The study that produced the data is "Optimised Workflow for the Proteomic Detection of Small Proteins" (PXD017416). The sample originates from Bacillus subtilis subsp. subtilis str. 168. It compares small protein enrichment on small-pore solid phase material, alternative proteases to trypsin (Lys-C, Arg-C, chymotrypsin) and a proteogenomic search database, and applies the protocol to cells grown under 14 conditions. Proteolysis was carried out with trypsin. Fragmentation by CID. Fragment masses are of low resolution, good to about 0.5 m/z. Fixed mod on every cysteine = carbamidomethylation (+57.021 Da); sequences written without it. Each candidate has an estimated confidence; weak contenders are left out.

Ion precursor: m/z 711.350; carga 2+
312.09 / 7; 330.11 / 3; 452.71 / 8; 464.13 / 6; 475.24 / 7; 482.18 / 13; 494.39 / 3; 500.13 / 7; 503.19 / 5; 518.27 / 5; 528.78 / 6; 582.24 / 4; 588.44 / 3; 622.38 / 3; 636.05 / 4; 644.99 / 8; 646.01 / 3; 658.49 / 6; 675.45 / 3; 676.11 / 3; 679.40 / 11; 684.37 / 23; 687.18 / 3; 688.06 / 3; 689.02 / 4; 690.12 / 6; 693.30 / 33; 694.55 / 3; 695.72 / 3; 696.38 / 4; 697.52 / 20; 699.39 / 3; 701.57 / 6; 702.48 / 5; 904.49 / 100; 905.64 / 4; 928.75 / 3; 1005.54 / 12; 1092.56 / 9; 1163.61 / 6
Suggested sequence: EEASTPQGFNTLK
Match probability: 99%
Mods: none | Molecular formula: C61H96N16O23 | Calculated mass: 1420.6834 Da | Matched intensity: 49% | Bonds covered: 7 of 12 | Source protein: General stress protein 13 (yugI, P80870) | Residues: 100-112 | Organism: Bacillus subtilis | Termini: one end was not made by the enzyme
Peak labels:
312.09 / 7 = b3-H2O; 330.11 / 3 = b3; 452.71 / 8 = y8²⁺; 464.13 / 6 = ?; 475.24 / 7 = y4; 482.18 / 13 = ?; 494.39 / 3 = ?; 500.13 / 7 = b5-H2O; 503.19 / 5 = ?; 518.27 / 5 = b5; 528.78 / 6 = ?; 582.24 / 4 = ?; 588.44 / 3 = ?; 622.38 / 3 = y5; 636.05 / 4 = ?; 644.99 / 8 = ?; 646.01 / 3 = ?; 658.49 / 6 = ?; 675.45 / 3 = ?; 676.11 / 3 = ?; 679.40 / 11 = y6; 684.37 / 23 = ?; 687.18 / 3 = ?; 688.06 / 3 = ?; 689.02 / 4 = ?; 690.12 / 6 = ?; 693.30 / 33 = ?; 694.55 / 3 = ?; 695.72 / 3 = ?; 696.38 / 4 = ?; 697.52 / 20 = ?; 699.39 / 3 = ?; 701.57 / 6 = ?; 702.48 / 5 = ?; 904.49 / 100 = y8; 905.64 / 4 = y8 iso1; 928.75 / 3 = ?; 1005.54 / 12 = y9; 1092.56 / 9 = y10; 1163.61 / 6 = y11